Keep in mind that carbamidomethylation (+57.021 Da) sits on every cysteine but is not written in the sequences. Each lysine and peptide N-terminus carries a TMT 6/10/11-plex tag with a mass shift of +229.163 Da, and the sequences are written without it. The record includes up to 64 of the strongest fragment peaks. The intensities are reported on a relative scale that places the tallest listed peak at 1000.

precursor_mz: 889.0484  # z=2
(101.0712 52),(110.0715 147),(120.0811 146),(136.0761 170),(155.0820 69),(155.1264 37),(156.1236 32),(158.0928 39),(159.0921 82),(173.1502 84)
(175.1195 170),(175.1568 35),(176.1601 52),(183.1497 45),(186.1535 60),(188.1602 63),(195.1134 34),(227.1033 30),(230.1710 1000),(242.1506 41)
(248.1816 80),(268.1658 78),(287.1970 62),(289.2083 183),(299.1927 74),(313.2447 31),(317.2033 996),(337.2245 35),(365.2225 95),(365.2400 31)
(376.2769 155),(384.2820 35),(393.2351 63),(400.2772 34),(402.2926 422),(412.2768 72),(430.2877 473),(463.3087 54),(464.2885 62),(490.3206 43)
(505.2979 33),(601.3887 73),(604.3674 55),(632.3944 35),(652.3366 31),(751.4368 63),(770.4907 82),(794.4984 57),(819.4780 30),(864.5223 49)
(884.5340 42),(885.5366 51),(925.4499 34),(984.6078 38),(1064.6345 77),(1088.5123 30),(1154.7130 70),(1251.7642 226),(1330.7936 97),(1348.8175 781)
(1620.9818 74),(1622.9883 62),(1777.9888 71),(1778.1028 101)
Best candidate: SIPPGLVNGLALQLR (secure, 99%)
Modified residues: only the fixed ones
Formula: C78[13C]4H142N21[15N]O21
Calculated monoisotopic mass: 1776.0824 Da
Precursor mass error: -0.1 ppm
Cleavages seen: 7 of 14
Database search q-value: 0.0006
Order not shown by the fragments: P3-L6, L10-L14
Labelled peaks:
m/z 230.1710: tag ion
m/z 317.2033: b1
m/z 430.2877: b2
m/z 402.2926: a2
m/z 289.2083: a1
m/z 175.1195: y1
m/z 1330.7936: y13-NH3
m/z 365.2225: IPPG internal
m/z 770.4907: y7
m/z 268.1658: PGL internal
m/z 1064.6345: b9
m/z 412.2768: b2-H2O
m/z 464.2885: PPGLV internal
m/z 794.4984: b6
m/z 101.0712: imm. Q
m/z 884.5340: y8
m/z 242.1506: GLA internal
m/z 158.0928: y1-NH3

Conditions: Source species: Homo sapiens. Sample conditions: strain: iPSC line with NKX2-1 GFP and SFTPC tdTomato reporters; material: iPSC-derived alveolar epithelial type 2 cells; genotype: doxycycline-inducible KRAS G12D in AAVS1; extract: whole proteome; tmt mix: doxycycline vs vehicle. The digesting enzyme was trypsin. The instrument used was Q Exactive HF-X. Note that fragments of known charge are reported as if singly charged.